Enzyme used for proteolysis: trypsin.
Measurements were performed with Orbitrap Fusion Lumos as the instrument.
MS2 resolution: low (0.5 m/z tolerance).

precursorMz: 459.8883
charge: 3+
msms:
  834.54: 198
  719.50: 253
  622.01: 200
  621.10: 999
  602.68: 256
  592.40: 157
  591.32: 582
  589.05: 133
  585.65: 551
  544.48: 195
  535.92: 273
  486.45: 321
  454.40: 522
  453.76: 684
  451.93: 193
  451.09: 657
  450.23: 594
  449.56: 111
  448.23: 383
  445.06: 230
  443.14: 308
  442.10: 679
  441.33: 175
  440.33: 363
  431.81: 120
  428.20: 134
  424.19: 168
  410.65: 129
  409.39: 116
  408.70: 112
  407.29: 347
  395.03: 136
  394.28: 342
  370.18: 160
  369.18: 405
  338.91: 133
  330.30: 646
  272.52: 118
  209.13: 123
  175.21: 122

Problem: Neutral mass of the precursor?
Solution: Take the m/z, subtract 1.00728, multiply what remains by 3, and you get 1376.643 Da.

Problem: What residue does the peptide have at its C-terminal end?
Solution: Arginine, R.

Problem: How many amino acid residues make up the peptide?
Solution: The peptide is 12 residues long.

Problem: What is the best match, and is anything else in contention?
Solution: {"HAVVHDQETGER": "99%"}

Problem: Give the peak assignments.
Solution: 175.21: y_1; 209.13: b_2; 330.30: b_6^2; 394.28: b_7^2; 407.29: b_4; 486.45: y_8^2; 535.92: y_9^2; 544.48: b_5; 585.65: y_10^2; 591.32: y_5; 592.40: y_5 M+1; 602.68: b_11^2; 621.10: y_11^2; 719.50: y_6; 834.54: y_7

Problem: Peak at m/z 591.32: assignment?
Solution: m/z 591.32 corresponds to y_5, i.e. the last 5 residues (ETGER), charge 1+.

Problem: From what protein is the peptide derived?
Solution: 2-oxoglutarate dehydrogenase, mitochondrial (SELMODRAFT_93779, D8RHR0), residues 624 to 635 (other genes whose proteins hold it: 1).

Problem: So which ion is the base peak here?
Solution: It is y_11^2 at m/z 621.10: the last 11 residues (AVVHDQETGER), charge 2+.